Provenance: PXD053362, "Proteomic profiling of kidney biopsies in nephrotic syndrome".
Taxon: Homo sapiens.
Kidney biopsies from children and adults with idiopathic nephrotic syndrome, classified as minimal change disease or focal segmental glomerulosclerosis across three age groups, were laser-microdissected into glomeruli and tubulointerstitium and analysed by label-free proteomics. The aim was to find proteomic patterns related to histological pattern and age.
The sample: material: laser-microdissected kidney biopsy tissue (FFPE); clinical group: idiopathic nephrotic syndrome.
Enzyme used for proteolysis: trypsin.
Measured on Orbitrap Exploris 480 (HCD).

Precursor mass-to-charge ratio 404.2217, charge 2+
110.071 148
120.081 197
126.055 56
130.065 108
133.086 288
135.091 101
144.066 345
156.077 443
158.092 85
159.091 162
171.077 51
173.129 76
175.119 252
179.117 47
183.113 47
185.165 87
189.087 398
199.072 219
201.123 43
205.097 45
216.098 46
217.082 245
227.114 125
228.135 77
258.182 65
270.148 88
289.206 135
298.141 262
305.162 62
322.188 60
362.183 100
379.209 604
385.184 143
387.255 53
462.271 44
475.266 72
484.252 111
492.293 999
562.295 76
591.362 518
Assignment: DTVLGFR
Confidence: 0.99
Molecular formula: C36H58N10O11
Precursor error: +0.2 ppm
Share of listed intensity explained: 60%
Cleavages seen: 5 of 6
Precursor neutral mass: 806.429 Da
Interpreted peaks: 175.119 is y1 | 322.188 is y2 | 379.209 is y3 | 492.293 is y4 | 591.362 is y5 | 217.082 is b2 | 158.092 is y1-NH3 | 305.162 is y2-NH3 | 362.183 is y3-NH3 | 475.266 is y4-NH3 | 199.072 is b2-H2O | 298.141 is b3-H2O | 189.087 is a2 | 173.129 is internal TV-CO | 183.113 is internal TV-H2O | 201.123 is internal TV | 205.097 is internal GF | 120.081 is immonium F